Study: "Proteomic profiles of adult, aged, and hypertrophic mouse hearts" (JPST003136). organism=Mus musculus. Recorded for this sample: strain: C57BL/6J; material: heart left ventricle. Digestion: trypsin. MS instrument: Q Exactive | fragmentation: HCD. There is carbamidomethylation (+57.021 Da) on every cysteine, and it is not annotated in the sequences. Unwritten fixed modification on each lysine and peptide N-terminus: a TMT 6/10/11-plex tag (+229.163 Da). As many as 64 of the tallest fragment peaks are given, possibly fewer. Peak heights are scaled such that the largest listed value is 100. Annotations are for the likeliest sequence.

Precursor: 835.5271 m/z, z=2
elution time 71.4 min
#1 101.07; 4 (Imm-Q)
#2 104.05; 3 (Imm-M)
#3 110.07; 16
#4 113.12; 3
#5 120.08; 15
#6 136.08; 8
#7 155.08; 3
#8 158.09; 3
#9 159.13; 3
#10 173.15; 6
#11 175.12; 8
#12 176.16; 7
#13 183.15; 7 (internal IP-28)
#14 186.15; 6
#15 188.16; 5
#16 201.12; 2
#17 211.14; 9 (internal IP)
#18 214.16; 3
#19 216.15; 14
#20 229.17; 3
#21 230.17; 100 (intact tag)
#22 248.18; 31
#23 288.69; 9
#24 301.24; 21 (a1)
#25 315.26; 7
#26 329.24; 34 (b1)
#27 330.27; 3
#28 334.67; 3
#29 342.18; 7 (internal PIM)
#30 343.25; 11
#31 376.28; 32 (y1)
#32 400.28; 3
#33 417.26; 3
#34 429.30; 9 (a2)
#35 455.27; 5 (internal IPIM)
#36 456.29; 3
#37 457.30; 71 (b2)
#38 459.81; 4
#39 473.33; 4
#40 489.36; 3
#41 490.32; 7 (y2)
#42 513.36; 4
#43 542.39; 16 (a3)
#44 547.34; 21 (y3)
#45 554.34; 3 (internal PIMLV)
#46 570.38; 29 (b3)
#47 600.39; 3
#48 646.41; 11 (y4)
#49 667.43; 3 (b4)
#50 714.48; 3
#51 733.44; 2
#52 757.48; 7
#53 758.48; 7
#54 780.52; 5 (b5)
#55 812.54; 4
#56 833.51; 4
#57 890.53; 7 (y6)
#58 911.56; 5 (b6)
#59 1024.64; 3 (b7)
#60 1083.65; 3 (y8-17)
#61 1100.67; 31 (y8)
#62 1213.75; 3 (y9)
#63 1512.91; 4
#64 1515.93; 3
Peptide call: VQIPIMLVGNK
How sure: firm
Elemental formula: C71[13C]8H138N16[15N]2O18S
Theoretical neutral mass: 1669.0366 Da
Error: +1.8 ppm
Bond coverage: 10 of 10
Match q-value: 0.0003
Source protein: GTP-binding protein Rheb (Rheb, Q921J2)
Residues: 110-120
Residues the ladder does not order: none